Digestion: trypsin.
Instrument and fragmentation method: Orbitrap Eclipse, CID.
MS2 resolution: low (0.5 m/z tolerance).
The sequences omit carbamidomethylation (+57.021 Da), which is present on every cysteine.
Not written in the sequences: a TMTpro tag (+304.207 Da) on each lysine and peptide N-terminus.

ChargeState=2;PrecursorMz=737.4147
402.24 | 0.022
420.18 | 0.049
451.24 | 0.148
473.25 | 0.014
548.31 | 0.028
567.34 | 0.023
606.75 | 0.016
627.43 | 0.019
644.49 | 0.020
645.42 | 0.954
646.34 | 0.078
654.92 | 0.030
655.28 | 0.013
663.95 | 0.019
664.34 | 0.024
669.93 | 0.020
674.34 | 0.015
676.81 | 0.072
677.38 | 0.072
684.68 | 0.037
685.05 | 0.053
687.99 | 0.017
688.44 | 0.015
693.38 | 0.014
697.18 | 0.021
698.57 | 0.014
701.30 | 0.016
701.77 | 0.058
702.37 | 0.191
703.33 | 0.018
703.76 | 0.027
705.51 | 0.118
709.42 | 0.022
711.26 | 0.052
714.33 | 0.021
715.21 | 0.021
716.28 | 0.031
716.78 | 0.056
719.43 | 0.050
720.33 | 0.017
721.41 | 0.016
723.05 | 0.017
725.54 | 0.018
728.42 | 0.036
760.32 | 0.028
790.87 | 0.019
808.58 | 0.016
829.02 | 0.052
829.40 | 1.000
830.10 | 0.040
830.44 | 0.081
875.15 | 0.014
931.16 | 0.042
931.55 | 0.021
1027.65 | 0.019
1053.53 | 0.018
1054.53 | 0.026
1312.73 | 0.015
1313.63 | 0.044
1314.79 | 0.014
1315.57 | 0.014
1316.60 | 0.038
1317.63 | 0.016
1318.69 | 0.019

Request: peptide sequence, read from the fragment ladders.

The precursor's neutral mass is 1472.815 Da, given m/z 737.4147 and charge 2+.

Reading from the C-terminal end, the y series starts at water plus a proton (19.018):
y1 451.24: +432.22 = K(+304.21)
y2 548.31: +97.07 = P
y3 645.42: +97.11 = P
y4 760.32: +114.90 = D
y6 1054.53: +294.21 = a gap (could be F + F, or F + M(+15.99), or M + Y, or M(+15.99) + M(+15.99), in either order)
Mass difference, last y ion to MH+: 419.29 = D with the terminal +304.21

b series from the N-terminal end, starting value H+ (1.007):
b1 420.18: +419.17 = D with the terminal +304.21
b2 567.34: +147.16 = F
b3 714.33: +146.99 = F
b4 829.40: +115.07 = D
Gap from the last b ion to MH+ - H2O: 626.41 = an unassigned stretch

The assignment is DFFDPPK, and calculation gives its mass as 1472.816 Da.

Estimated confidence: 0.99
Annotation: 451.24 = y(1), 548.31 = y(2), 645.42 = y(3), 760.32 = y(4), 1054.53 = y(6), 420.18 = b(1), 567.34 = b(2), 714.33 = b(3), 829.40 = b(4), 728.42 = p-H2O^2, 646.34 = y(3) iso1